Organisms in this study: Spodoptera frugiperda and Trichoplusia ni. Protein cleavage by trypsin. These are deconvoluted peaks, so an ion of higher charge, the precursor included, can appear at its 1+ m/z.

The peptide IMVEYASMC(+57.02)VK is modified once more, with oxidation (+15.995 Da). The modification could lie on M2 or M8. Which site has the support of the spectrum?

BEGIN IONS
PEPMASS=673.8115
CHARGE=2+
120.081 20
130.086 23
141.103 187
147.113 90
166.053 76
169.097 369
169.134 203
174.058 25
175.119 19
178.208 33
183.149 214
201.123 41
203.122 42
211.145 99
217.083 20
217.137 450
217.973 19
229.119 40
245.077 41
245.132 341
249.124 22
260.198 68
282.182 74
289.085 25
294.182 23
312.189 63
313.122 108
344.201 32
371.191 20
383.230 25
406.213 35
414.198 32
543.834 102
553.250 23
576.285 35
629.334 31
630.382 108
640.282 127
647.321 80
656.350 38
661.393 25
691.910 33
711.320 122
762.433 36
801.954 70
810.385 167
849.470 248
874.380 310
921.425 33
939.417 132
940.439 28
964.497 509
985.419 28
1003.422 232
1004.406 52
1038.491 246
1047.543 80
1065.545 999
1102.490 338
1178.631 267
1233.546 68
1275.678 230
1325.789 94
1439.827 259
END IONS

b2 at 245.132, y7 at 874.380 and y9 at 1102.490 will fit M8 but will not fit M2. Modified at M8: IMVEYASM(+15.99)C(+57.02)VK.

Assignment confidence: 99%
Annotated peaks: 130.086 -> y1-NH3; 147.113 -> y1; 217.137 -> a2; 245.132 -> b2; 344.201 -> b3; 406.213 -> y3; 553.250 -> y4; 576.285 -> y5-CH4SO; 640.282 -> y5; 647.321 -> y6-CH4SO; 711.320 -> y6; 810.385 -> y7-CH4SO; 874.380 -> y7; 985.419 -> y8-H2O; 1003.422 -> y8; 1038.491 -> y9-CH4SO; 1102.490 -> y9; 1233.546 -> y10